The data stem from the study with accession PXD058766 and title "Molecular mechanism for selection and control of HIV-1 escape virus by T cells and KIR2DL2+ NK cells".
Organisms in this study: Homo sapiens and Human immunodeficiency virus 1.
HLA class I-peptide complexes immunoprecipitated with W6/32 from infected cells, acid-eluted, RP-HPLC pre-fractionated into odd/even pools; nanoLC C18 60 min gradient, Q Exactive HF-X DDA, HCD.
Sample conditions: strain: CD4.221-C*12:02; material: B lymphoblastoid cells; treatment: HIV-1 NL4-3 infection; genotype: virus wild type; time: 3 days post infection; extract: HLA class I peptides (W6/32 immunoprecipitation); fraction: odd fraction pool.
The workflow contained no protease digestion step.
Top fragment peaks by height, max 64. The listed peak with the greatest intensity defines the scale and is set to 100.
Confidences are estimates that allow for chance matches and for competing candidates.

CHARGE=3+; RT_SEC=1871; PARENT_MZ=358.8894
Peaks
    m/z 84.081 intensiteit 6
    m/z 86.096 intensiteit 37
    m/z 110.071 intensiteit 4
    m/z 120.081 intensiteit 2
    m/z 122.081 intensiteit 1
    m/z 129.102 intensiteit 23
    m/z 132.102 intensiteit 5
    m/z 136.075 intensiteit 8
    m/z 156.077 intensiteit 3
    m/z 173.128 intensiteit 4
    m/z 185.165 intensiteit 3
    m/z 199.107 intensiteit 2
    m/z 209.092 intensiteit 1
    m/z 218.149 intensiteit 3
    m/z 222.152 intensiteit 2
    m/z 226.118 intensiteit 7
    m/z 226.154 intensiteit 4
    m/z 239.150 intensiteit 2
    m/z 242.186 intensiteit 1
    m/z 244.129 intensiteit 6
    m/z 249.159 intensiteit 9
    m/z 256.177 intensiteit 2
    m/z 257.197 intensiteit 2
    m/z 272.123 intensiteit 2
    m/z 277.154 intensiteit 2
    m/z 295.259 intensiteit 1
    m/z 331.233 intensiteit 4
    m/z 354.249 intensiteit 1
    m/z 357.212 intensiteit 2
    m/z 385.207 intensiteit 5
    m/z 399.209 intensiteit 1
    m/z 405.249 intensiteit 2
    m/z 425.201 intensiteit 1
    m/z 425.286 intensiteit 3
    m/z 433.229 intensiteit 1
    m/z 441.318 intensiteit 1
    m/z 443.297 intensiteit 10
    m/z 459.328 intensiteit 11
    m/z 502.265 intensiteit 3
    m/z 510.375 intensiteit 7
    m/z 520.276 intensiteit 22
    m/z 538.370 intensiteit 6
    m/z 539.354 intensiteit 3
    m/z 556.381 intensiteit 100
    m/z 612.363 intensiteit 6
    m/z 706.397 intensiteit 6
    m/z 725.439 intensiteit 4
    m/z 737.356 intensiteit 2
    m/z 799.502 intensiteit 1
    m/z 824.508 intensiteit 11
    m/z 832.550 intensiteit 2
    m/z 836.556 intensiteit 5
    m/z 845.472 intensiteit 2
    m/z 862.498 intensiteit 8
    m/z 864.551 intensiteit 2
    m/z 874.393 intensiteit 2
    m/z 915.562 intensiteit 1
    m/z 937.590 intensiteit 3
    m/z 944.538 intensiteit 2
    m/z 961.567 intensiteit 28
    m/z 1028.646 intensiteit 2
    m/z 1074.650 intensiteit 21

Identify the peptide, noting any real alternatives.
LVRPPIRSH
Match confidence: high, 99%

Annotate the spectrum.
mz,ion
86.096,Imm-L/I
110.071,Imm-H
156.077,y1
185.165,a2
399.209,y3
706.397,y6
832.550,b7
845.472,y7-NH3
862.498,y7
944.538,y8-NH3
961.567,y8
1074.650,prec

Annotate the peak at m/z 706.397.
The ion y6 gives the peak at m/z 706.397; it corresponds to the last 6 residues (PPIRSH), charge 1+.